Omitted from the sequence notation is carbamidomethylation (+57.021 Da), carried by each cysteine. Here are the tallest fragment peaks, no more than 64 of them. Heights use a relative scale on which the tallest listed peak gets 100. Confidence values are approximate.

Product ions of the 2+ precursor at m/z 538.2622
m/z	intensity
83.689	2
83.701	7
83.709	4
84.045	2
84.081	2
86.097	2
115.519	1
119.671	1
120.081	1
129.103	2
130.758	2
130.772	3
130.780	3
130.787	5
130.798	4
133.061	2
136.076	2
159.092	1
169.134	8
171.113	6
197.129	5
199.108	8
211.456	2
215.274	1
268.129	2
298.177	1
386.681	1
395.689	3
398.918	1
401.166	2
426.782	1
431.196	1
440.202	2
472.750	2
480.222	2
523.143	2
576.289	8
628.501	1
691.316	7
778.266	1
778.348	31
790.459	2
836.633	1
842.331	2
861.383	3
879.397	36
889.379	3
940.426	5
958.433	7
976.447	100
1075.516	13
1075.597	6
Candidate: VPTSDSQRW - 0.99
PTMs: none
Calculated monoisotopic mass: 1074.5094 Da
Cleavages seen: 5 of 8
Protein's organism: Homo sapiens
Observed mass: 1074.510 Da
Stretches of unproven order: S6-W9
Peak annotations: 576.289 y4 | 691.316 y5 | 778.348 y6 | 879.397 y7 | 440.202 y7++ | 976.447 y8 | 197.129 b2 | 298.177 b3 | 861.383 y7-H2O | 431.196 y7-H2O++ | 958.433 y8-H2O | 169.134 a2 | 1075.516 parent | 171.113 int(PT-CO) | 199.108 int(PT) | 401.166 int(PTSD) | 84.045 Imm-Q-NH3 | 159.092 Imm-W

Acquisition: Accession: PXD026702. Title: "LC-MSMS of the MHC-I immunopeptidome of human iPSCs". Organism: Homo sapiens. These are peptides measured without any protease digest. MS used: Q Exactive HF.